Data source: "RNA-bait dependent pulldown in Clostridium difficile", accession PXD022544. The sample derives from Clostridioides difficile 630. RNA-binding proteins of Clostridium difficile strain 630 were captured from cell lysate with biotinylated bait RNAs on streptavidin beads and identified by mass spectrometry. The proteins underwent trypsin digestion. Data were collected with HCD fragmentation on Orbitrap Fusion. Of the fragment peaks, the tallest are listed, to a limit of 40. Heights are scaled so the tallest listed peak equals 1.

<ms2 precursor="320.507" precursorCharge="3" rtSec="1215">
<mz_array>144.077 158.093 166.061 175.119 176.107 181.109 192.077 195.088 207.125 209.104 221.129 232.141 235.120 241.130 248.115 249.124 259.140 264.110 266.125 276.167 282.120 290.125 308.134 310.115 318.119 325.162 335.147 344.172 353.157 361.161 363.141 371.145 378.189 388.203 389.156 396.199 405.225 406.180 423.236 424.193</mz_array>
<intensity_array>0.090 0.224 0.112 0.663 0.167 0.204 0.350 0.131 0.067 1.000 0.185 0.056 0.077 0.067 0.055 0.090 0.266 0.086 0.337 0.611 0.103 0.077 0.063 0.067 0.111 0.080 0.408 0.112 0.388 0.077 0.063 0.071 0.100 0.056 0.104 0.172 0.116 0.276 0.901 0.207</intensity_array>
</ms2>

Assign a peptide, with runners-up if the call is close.
AHGSAIFTR
Chance of being right: 99%

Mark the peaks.
175.119  y1
276.167  y2
423.236  y3
209.104  b2
266.125  b3
353.157  b4
424.193  b5
158.093  y1-NH3
259.140  y2-NH3
405.225  y3-H2O
248.115  b3-H2O
335.147  b4-H2O
406.180  b5-H2O
181.109  a2
325.162  a4
396.199  a5
195.088  HG internal
221.129  FT-CO internal
249.124  FT internal
264.110  HGS-H2O internal
282.120  HGS internal